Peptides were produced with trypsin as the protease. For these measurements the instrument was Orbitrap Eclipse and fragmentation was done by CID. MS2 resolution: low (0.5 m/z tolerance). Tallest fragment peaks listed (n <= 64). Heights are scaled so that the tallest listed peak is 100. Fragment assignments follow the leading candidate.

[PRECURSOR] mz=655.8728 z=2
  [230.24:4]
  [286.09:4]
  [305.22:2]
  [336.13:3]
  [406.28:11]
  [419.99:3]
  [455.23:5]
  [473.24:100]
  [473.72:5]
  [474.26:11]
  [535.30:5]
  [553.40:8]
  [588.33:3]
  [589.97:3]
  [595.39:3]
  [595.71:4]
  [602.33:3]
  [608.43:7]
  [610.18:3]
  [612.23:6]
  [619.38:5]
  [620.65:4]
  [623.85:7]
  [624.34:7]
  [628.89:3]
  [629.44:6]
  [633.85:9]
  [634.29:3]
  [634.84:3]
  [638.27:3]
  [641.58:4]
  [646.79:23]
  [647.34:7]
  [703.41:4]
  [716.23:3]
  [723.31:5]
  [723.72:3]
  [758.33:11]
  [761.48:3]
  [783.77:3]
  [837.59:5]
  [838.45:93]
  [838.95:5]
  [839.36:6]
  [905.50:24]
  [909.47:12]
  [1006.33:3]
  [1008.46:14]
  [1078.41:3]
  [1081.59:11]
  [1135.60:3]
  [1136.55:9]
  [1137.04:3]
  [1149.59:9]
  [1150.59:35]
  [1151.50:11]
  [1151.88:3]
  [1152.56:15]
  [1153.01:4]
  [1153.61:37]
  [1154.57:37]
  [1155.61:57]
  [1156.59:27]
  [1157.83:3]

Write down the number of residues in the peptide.
The peptide has 9 residues.

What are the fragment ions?
473.24 → y4
588.33 → y5 +D
758.33 → y7 +VA
905.50 → y8 +F
406.28 → b1 +(+304.21)-T
553.40 → b2 +F
723.31 → b4 +VA
838.45 → b5 +D
909.47 → b6 +A
1008.46 → b7 +V
1136.55 → b8 +Q
455.23 → y4-H2O
535.30 → b2-H2O
634.29 → b3-H2O
624.34 → a3
646.79 → p-H2O(2+)

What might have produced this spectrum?
#1 (+304.21)-TFVADAVQR | confident, 99%

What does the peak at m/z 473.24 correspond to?
m/z 473.24 is due to y4, that is, the last 4 residues (AVQR), charge 1+.

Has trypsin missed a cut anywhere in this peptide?
Missed sites: 0.

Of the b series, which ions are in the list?
b1, b2, b4, b5, b6, b7 and b8.

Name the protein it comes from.
Methyltransferase, putative (KY5_0156c, A0A291Q106), residues 84 to 92.